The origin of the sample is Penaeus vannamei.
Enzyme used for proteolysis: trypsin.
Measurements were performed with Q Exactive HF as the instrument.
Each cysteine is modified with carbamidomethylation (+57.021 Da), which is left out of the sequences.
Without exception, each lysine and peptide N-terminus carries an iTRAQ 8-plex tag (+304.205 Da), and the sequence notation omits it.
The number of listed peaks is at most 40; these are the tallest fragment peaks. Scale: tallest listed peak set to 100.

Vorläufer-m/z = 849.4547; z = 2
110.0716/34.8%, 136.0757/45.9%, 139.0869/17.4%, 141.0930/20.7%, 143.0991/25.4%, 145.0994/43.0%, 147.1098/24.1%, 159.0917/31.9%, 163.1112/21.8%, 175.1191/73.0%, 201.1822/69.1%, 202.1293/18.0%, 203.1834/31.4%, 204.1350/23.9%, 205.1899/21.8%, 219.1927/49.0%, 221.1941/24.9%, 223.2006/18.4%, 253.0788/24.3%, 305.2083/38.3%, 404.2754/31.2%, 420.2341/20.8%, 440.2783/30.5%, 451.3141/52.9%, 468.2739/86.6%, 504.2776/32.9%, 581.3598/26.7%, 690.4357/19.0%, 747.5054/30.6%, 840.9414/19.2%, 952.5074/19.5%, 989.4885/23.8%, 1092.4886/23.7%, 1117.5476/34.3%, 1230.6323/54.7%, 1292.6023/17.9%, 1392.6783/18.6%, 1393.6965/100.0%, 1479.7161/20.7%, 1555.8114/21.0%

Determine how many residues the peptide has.
Peptide length = 11 residues.

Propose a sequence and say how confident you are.
YLQNELESLER
Certainty: 0.99

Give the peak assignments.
[(175.1191, "y1"), (504.2776, "y4"), (989.4885, "y8"), (1117.5476, "y9"), (1230.6323, "y10"), (468.2739, "b1"), (581.3598, "b2"), (952.5074, "b5"), (440.2783, "a1"), (840.9414, "prec-NH3++"), (136.0757, "imm. Y")]

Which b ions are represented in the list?
b1, b2 and b5.

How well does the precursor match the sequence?
+0.6 ppm, based on a calculated m/z of 849.4542.

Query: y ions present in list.
y1, y4, y8, y9 and y10.